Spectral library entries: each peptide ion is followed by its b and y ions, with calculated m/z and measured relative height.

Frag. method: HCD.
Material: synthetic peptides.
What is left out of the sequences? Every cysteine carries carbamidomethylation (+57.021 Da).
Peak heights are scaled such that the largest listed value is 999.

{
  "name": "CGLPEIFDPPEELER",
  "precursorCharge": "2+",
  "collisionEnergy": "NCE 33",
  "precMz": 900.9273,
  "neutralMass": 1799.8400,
  "mass": [175.119, 417.246, 435.222, 546.288, 735.859, 772.384, 869.436, 984.463, 1131.532, 1244.616, 1470.711],
  "abundance": [94, 30, 42, 22, 11, 38, 999, 91, 111, 52, 11],
  "ann": ["y1", "y3", "y7^2+", "y4", "y12^2+", "y6", "y7", "y8", "y9", "y10", "y12"]
}

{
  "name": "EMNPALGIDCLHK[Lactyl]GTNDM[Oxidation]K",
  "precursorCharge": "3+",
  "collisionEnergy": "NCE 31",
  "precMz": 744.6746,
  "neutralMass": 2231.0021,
  "mass": [147.113, 261.090, 294.148, 375.133, 409.175, 441.205, 509.735, 523.218, 543.223, 624.266, 681.287, 776.368, 788.858, 880.919, 881.403, 929.445, 1018.462, 1051.987, 1131.546, 1291.577, 1551.729],
  "abundance": [382, 796, 833, 338, 65, 999, 36, 42, 145, 72, 392, 31, 263, 14, 606, 7, 234, 16, 86, 12, 26],
  "ann": ["y1", "b2", "y2", "b3", "y3", "y7^2+", "y8^2+", "y4", "b5", "y5", "y6", "b13^2+", "y13^2+", "y15^2+", "y7", "y16^2+", "y8", "y18^2+", "y9", "y10", "b13"]
}

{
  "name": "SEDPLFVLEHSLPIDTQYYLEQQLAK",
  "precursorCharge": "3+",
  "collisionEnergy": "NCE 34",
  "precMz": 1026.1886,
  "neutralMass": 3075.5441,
  "mass": [147.113, 217.082, 218.150, 331.234, 332.109, 429.162, 542.246, 587.351, 716.394, 829.478, 992.541, 1155.604, 1254.600, 1367.684, 1384.711, 1499.738, 1709.875],
  "abundance": [480, 779, 372, 214, 560, 263, 377, 367, 804, 580, 999, 957, 602, 609, 337, 250, 262],
  "ann": ["y1", "b2", "y2", "y3", "b3", "b4", "b5", "y5", "y6", "y7", "y8", "y9", "b11", "b12", "y11", "y12", "y14"]
}

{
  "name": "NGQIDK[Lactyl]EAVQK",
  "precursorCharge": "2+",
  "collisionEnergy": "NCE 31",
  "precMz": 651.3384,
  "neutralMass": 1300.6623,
  "mass": [147.113, 172.072, 275.171, 374.240, 445.277, 528.241, 565.806, 574.320, 728.357, 774.436, 889.463, 1002.547, 1130.605, 1155.564],
  "abundance": [999, 412, 351, 218, 124, 45, 39, 144, 8, 279, 347, 279, 15, 19],
  "ann": ["y1", "b2", "y2", "y3", "y4", "b5", "y9^2+", "y5", "b6", "y6", "y7", "y8", "y9", "b10"]
}

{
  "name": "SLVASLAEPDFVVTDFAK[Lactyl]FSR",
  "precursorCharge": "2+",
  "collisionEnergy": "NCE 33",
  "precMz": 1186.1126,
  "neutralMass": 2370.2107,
  "mass": [175.119, 201.123, 300.192, 371.229, 609.336, 642.382, 680.373, 827.441, 942.468, 1043.516, 1142.584, 1142.597, 1241.652, 1388.721, 1600.801, 1729.843, 1800.880],
  "abundance": [273, 362, 224, 157, 97, 60, 106, 429, 85, 100, 184, 184, 98, 280, 999, 255, 205],
  "ann": ["y1", "b2", "b3", "b4", "y4", "b7", "y5", "y6", "y7", "y8", "y9", "y20^2+", "y10", "y11", "y13", "y14", "y15"]
}

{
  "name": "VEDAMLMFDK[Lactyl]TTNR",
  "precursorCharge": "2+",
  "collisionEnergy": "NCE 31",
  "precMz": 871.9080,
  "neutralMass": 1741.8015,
  "mass": [175.119, 229.118, 289.162, 344.145, 390.210, 415.182, 491.257, 546.223, 659.307, 677.307, 691.373, 700.339, 790.347, 806.400, 953.469, 1084.509, 1328.634, 1399.671, 1514.698],
  "abundance": [355, 327, 44, 389, 151, 277, 149, 184, 126, 14, 320, 58, 23, 505, 589, 999, 349, 32, 103],
  "ann": ["y1", "b2", "y2", "b3", "y3", "b4", "y4", "b5", "b6", "b11^2+", "y5", "y11^2+", "b7", "y6", "y7", "y8", "y10", "y11", "y12"]
}

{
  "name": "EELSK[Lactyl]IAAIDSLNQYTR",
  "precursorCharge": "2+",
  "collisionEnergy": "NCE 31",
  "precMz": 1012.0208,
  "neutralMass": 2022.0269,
  "mass": [175.119, 259.092, 276.167, 372.177, 439.230, 459.209, 514.287, 555.283, 567.289, 659.325, 681.331, 772.409, 782.920, 794.416, 826.436, 843.446, 881.448, 914.483, 947.499, 996.474, 1027.567, 1109.559, 1142.594, 1180.596, 1251.633, 1364.717, 1564.833, 1651.865, 1747.875],
  "abundance": [103, 250, 77, 155, 109, 83, 6, 9, 39, 174, 183, 58, 8, 38, 17, 58, 305, 33, 21, 494, 10, 441, 18, 500, 999, 403, 67, 41, 4],
  "ann": ["y1", "b2", "y2", "b3", "y3", "b4", "b9^2+", "y9^2+", "y4", "b5", "y5", "b6", "y13^2+", "y6", "y14^2+", "b7", "y7", "b8", "y16^2+", "y8", "b9", "y9", "b10", "y10", "y11", "y12", "y13", "y14", "b15"]
}

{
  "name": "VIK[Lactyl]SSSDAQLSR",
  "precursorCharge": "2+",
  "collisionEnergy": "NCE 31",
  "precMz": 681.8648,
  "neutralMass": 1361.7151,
  "mass": [175.119, 213.160, 262.151, 375.235, 413.276, 432.215, 500.308, 574.331, 575.789, 632.331, 689.358, 776.390, 789.399, 860.436, 863.422, 950.454, 988.495, 1150.570],
  "abundance": [999, 339, 87, 103, 243, 92, 51, 151, 212, 160, 8, 226, 36, 12, 411, 938, 8, 367],
  "ann": ["y1", "b2", "y2", "y3", "b3", "y8^2+", "b4", "y5", "y10^2+", "y11^2+", "y6", "y7", "b7", "b8", "y8", "y9", "b9", "y10"]
}

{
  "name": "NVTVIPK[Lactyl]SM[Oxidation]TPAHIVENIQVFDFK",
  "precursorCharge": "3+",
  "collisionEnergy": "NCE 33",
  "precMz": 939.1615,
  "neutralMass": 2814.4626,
  "mass": [147.113, 214.119, 294.181, 315.166, 414.235, 527.319, 1058.555, 1130.604, 1256.656, 1351.726, 1577.836],
  "abundance": [365, 733, 189, 119, 656, 242, 121, 134, 335, 999, 147],
  "ann": ["y1", "b2", "y2", "b3", "b4", "b5", "b9", "b20^2+", "b11", "y11", "b14"]
}